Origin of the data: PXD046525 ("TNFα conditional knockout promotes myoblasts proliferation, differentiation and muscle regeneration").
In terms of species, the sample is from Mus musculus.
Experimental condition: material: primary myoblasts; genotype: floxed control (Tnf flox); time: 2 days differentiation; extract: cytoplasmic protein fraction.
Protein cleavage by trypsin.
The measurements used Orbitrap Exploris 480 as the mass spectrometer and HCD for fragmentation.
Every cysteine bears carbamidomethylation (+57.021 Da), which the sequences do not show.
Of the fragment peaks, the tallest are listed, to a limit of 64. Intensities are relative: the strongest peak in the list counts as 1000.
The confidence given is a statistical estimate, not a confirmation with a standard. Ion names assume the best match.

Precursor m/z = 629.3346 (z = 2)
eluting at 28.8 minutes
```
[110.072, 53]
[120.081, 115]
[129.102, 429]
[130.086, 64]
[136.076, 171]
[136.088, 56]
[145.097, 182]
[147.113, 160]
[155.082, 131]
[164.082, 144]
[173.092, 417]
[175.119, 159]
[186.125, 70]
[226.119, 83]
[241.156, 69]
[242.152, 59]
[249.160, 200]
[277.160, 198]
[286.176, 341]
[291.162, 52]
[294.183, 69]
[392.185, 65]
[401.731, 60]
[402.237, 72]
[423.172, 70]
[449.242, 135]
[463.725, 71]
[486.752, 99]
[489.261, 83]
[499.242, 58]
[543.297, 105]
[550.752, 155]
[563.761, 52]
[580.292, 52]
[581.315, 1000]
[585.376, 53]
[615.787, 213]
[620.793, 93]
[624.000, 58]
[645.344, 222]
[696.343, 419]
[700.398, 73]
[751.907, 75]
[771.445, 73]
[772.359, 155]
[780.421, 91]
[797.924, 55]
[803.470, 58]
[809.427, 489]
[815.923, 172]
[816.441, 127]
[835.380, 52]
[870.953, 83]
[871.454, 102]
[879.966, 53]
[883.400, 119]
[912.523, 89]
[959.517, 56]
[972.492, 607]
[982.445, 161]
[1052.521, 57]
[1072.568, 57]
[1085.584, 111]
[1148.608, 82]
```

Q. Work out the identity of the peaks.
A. y1 (175.119), y5 (581.315), y5++ (291.162), y6 (696.343), y7 (809.427), y8 (972.492), y8++ (486.752), y9 (1085.584), y9++ (543.297), b2 (173.092), b3 (286.176), b4 (449.242), b2-H2O (155.082), a2 (145.097), int YID (392.185), immonium H (110.072), immonium Y (136.076)

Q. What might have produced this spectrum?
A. TAIYIDPATHR (confidence 0.99)

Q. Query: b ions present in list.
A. b2, b3 and b4.

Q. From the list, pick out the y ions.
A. y1, y5, y6, y7, y8 and y9.

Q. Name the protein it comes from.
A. Fatty acid synthase (Fasn, P19096), residues 1054 to 1064.

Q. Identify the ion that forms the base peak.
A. It is y5 at m/z 581.315: the last 5 residues (PATHR), charge 1+.